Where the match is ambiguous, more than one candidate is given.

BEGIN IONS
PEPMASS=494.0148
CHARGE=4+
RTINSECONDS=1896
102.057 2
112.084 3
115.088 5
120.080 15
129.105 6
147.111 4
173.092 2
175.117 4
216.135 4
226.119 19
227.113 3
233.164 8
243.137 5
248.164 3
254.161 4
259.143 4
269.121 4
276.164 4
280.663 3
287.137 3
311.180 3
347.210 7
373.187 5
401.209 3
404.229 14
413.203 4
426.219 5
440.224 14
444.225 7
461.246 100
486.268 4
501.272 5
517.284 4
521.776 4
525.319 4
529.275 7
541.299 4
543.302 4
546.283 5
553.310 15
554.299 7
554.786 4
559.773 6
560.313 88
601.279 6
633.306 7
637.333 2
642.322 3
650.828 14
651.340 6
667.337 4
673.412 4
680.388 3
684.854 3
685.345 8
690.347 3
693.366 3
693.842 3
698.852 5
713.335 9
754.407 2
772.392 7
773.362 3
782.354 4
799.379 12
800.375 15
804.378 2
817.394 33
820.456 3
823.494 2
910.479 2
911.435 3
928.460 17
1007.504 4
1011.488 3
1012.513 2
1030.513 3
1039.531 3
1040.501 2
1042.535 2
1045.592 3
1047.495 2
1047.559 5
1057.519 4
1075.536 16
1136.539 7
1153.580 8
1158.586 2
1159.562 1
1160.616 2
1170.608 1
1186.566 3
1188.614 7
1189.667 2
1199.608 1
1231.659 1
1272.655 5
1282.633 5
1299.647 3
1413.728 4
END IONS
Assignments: y1 +R 175.117, y2 +T 276.164, y3 +A 347.210, y4 +G 404.229, y5 +G 461.246, y6 +V 560.313, y6^2 280.663, y7 +I 673.412, y8 +F 820.456, y10 +PQ 1045.592, b2 +RP 254.161, b3 +G 311.180, b4 +E 440.224, b5 +L 553.310, b6 +C(cam) 713.335, b7 +S 800.375, b8 +K 928.460, b10 +PQ 1153.580, b11^2 +F 650.828, b12 +I 1413.728, y2-17 259.143, y5-17 444.225, b7-18 782.354, b8-17 911.435, b9-18 1007.504, b10-17 1136.539, b11-18 1282.633, b11-17^2 642.322, b12-17^2 698.852, a6 685.345, AT internal 173.092, SK internal 216.135, PQ internal 226.119, GGAT internal 287.137, PQF internal 373.187, PQFI internal 486.268, immonium F 120.080
Possible sequences:
1) RPGELC(cam)SKPQFIVGGATR: very high, 99%
PTMs: carbamidomethylation on C6
Elemental formula: C85H141N27O25S
Theoretical neutral mass: 1972.0313 Da
Mass error: -0.6 ppm
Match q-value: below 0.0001
Order taken from the database: R1-P2, P9-Q10

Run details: Species sampled: Cyprinus carpio. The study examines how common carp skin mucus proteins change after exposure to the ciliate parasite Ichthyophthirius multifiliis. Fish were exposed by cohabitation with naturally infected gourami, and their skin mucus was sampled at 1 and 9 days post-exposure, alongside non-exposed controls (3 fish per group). Sample details: material: skin mucus; treatment: Ichthyophthirius multifiliis exposure by cohabitation; time: 1 day post-exposure; group: exposed 1 day. Cleavage enzyme: trypsin. Acquisition was done on TripleTOF 5600.